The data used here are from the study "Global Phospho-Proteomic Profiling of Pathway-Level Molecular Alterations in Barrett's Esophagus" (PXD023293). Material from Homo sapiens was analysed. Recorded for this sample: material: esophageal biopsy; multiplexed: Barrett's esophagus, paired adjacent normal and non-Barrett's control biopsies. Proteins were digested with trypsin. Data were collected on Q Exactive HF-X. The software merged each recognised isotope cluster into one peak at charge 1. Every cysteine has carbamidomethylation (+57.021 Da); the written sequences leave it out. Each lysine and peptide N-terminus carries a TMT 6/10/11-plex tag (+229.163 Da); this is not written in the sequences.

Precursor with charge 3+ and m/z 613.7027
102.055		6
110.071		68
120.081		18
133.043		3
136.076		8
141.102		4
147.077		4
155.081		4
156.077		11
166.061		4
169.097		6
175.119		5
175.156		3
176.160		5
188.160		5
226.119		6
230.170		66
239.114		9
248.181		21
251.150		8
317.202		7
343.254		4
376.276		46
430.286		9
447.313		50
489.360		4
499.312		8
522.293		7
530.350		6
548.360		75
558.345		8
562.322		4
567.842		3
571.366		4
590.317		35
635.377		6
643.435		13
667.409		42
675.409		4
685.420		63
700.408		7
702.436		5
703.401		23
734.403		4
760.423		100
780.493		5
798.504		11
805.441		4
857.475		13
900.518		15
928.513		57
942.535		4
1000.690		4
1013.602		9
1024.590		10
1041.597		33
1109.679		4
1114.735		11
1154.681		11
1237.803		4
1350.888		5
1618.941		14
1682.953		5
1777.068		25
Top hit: SLCLGPALIHTAK - secure
Intensity explained: 76% | Protein's organism: Homo sapiens | Residues the ladder does not order: none
Identified fragments:
102.055		6 [?]
110.071		68 [imm. H]
120.081		18 [?]
133.043		3 [imm. C(cam)]
136.076		8 [?]
141.102		4 [PA-28 internal]
147.077		4 [?]
155.081		4 [GP internal]
156.077		11 [?]
166.061		4 [?]
169.097		6 [PA internal]
175.119		5 [?]
175.156		3 [?]
176.160		5 [?]
188.160		5 [?]
226.119		6 [GPA internal]
230.170		66 [intact tag]
239.114		9 [HT internal]
248.181		21 [?]
251.150		8 [IH internal]
317.202		7 [b(1)]
343.254		4 [?]
376.276		46 [y(1)]
430.286		9 [b(2)]
447.313		50 [y(2)]
489.360		4 [?]
499.312		8 [?]
522.293		7 [?]
530.350		6 [y(3)-18]
548.360		75 [y(3)]
558.345		8 [?]
562.322		4 [a(3)]
567.842		3 [?]
571.366		4 [?]
590.317		35 [b(3)]
635.377		6 [?]
643.435		13 [?]
667.409		42 [y(4)-18]
675.409		4 [a(4)]
685.420		63 [y(4)]
700.408		7 [?]
702.436		5 [?]
703.401		23 [b(4)]
734.403		4 [?]
760.423		100 [b(5)]
780.493		5 [y(5)-18]
798.504		11 [y(5)]
805.441		4 [?]
857.475		13 [b(6)]
900.518		15 [a(7)]
928.513		57 [b(7)]
942.535		4 [?]
1000.690		4 [?]
1013.602		9 [a(8)]
1024.590		10 [?]
1041.597		33 [b(8)]
1109.679		4 [?]
1114.735		11 [?]
1154.681		11 [b(9)]
1237.803		4 [?]
1350.888		5 [?]
1618.941		14 [?]
1682.953		5 [?]
1777.068		25 [?]